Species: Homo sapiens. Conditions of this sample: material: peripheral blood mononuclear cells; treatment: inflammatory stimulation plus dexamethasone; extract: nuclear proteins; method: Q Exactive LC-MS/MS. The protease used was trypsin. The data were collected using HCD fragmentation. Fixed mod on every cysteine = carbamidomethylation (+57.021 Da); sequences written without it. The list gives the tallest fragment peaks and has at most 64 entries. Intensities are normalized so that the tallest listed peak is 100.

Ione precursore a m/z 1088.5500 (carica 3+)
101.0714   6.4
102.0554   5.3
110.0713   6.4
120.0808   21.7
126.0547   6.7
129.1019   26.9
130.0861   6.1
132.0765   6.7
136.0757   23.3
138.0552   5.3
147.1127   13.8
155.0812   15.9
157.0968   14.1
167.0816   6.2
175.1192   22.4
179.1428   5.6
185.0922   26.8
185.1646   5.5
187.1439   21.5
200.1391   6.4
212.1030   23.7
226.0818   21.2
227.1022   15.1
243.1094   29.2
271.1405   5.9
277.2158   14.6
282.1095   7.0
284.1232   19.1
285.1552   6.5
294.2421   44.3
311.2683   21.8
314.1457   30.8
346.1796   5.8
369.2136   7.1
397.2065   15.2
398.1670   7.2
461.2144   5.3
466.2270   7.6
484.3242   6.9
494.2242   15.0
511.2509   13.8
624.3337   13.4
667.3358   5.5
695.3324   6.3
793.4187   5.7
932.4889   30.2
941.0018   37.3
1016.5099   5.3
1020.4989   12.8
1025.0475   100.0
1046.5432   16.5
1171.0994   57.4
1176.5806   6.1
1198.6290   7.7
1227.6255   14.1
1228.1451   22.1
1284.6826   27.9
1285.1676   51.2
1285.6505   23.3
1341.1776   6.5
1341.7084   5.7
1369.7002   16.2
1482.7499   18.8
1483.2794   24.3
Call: SPNPEGIN(deam)IYEPAPPTGPTQRPLETLGNFR (75%) or SPN(deam)PEGINIYEPAPPTGPTQRPLETLGNFR (10%) or none of these (15%)
Taxon: Homo sapiens; Measured neutral mass: 3262.628 Da
Ions assigned, assuming the first: 101.07 (Imm-Q); 102.06 (Imm-E); 120.08 (Imm-F); 136.08 (Imm-Y); 155.08 (GP internal); 157.10 (a2); 167.08 (b2-H2O); 175.12 (y1); 185.09 (b2); 212.10 (PN internal); 227.10 (PE internal); 271.14 (a3); 282.11 (b3-NH3); 284.12 (PEG internal); 285.16 (LGN internal); 397.21 (PEGI internal); 398.17 (NPEG internal); 667.34 (a7); 695.33 (b7); 793.42 (y14++); 932.49 (y8-NH3); 941.00 (y17++); 1025.05 (y19++); 1046.54 (y9); 1171.10 (y21++); 1227.63 (y22++); 1285.17 (y23++); 1341.71 (y24++); 1483.28 (y27++)